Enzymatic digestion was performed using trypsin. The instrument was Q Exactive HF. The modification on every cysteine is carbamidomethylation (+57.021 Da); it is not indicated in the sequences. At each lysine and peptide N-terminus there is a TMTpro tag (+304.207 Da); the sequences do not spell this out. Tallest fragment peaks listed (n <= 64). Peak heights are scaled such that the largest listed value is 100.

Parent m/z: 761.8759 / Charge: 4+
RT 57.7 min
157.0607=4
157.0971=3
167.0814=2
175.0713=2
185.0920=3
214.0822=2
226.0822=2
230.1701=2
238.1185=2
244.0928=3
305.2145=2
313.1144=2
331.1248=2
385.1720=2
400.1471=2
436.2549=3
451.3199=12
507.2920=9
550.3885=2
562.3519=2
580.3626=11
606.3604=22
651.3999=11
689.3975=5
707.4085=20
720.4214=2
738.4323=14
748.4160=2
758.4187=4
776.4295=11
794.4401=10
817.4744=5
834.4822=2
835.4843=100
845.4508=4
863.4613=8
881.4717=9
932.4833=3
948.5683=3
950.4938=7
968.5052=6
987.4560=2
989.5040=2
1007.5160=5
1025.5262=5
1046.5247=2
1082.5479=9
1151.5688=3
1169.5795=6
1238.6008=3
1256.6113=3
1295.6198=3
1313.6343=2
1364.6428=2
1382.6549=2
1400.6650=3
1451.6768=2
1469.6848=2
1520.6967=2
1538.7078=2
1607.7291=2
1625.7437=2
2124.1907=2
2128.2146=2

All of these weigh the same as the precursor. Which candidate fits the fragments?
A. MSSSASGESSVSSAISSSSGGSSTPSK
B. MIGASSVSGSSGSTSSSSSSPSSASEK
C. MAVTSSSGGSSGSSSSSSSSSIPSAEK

Answer: C

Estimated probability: 0.99
Peak assignments:
int(SS-H2O): 157.0607
int(PS-CO): 157.0971
int(PS-H2O): 167.0814
int(SS): 175.0713
int(PS): 185.0920
whole tag: 305.2145
int(PSAE): 385.1720
b1: 436.2549
y1: 451.3199
b2: 507.2920
y2-H2O: 562.3519
y2: 580.3626
b3: 606.3604
y3: 651.3999
b4-H2O: 689.3975
b4: 707.4085
y4-H2O: 720.4214
y4: 738.4323
b5-H2O: 776.4295
b5: 794.4401
y5-H2O: 817.4744
y5: 835.4843
b6-H2O: 863.4613
b6: 881.4717
y6: 948.5683
b7-H2O: 950.4938
b7: 968.5052
b8-H2O: 1007.5160
b8: 1025.5262
b9: 1082.5479
b10-H2O: 1151.5688
b10: 1169.5795
b11-H2O: 1238.6008
b11: 1256.6113
b12-H2O: 1295.6198
b12: 1313.6343
b13-H2O: 1382.6549
b13: 1400.6650
b14-H2O: 1469.6848